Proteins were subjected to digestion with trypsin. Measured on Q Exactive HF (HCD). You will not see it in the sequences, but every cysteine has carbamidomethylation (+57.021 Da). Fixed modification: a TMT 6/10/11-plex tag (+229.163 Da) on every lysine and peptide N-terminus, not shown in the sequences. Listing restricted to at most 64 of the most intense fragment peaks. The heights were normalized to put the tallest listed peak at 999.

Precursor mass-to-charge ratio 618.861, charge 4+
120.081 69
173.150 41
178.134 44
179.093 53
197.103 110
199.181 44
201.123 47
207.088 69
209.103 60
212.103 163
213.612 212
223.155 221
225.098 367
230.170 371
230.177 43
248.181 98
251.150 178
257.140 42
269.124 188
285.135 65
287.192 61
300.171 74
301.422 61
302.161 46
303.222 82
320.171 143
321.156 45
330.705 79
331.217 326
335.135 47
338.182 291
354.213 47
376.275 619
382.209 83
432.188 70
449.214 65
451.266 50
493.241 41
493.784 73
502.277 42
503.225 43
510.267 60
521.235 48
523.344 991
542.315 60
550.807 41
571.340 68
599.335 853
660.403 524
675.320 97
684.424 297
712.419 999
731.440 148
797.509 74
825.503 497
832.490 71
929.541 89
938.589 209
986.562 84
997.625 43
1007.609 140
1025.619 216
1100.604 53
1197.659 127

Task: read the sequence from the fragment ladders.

The precursor's neutral mass is 2471.415 Da, given m/z 618.861 and charge 4+.

Beginning at water plus a proton (19.018), read the y ions from the C-terminus:
y1 376.275: +357.257 = K(+229.16)
y2 523.344: +147.069 = F
y3 660.403: +137.059 = H
y4 731.440: +71.037 = A
y5 832.490: +101.050 = T
y6 929.541: +97.051 = P
y7 986.562: +57.021 = G
y8 1100.604: +114.042 = N
y9 1197.659: +97.055 = P
From: last y ion; to: whole peptide (MH+); difference: 1274.76 = a stretch of undetermined residues

Series: b; read from: N-terminus; start: a proton (1.007):
b1 331.217: +330.210 = T with the terminal +229.16
b3 542.315: +211.098 = maybe N + P; order not shown
b4 599.335: +57.020 = G
b5 712.419: +113.084 = L/I
b6 825.503: +113.084 = L/I
b7 938.589: +113.086 = L/I
b8 1025.619: +87.030 = S

Given the precursor mass, the b ion at 1025.619 and the y ion at 1197.659 break bonds that are 250.15 apart: maybe H + L/I; order not shown

Result: T[211.098]GLLLS[250.15]PNGPTAHFK, incomplete where a mass is shown. L = Leu or Ile.

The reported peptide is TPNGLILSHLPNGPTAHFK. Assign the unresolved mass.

PN accounts for the 211.098 gap (calc. 211.096).
HL accounts for the 250.15 gap (calc. 250.143).
Calculated mass 2471.405 Da; observed 2471.415 Da.

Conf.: 0.99
Labelled peaks:
ion	m/z
y1	376.275
y2	523.344
y3	660.403
y3(2+)	330.705
y4	731.440
y5	832.490
y6	929.541
y7	986.562
y7(2+)	493.784
y8	1100.604
y8(2+)	550.807
y9	1197.659
b1	331.217
b3	542.315
b4	599.335
b5	712.419
b6	825.503
b7	938.589
b8	1025.619
b8-18	1007.609
a1	303.222
a4	571.340
a5	684.424
a6	797.509
a8	997.625
int SH-28	197.103
int LS	201.123
int SH-18	207.088
int AH	209.103
int PN	212.103
int HL-28	223.155
int SH	225.098
int HL	251.150
int HF-28	257.140
int PNG	269.124
int HF	285.135
int LSH-18	320.171
int LSH	338.182
int PNGL	382.209
int ILSH	451.266
imm F	120.081
cleaved tag	230.170